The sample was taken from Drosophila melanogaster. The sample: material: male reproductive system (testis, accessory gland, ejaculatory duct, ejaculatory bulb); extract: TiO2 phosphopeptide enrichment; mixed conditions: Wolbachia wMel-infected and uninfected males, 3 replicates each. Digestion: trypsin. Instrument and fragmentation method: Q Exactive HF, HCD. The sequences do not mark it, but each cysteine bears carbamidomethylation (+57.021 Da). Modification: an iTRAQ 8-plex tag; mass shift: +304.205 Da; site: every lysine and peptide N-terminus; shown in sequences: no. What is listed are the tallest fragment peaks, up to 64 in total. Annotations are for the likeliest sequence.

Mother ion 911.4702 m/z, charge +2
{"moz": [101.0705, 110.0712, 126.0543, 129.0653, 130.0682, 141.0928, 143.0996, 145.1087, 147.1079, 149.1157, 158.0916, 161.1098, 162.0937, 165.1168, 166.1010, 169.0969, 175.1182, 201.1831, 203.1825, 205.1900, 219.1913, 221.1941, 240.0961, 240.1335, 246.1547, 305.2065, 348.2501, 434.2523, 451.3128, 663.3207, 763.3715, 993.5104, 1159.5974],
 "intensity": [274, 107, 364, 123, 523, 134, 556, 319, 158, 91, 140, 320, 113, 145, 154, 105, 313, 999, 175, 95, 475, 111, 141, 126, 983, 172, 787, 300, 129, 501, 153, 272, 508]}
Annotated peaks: y_1-NH3 = 158.09, y_1 = 175.12, y_2 = 246.15, b_1 = 434.25, b_3 = 663.32, y_7 = 763.37, y_11 = 1159.60
Potential peptides:
  ENDPTVVPSAFDAR - high, 90%
Formula: C72[13C]7H124N21[15N]O27; Error: +2.6 ppm; Intensity explained: 29%; From protein: Cytochrome c oxidase subunit 5B-like (COX5BL, Q9VMB8); Protein positions: 101-114; Stretches of unproven order: N2-D3, P4-V7, P8-D12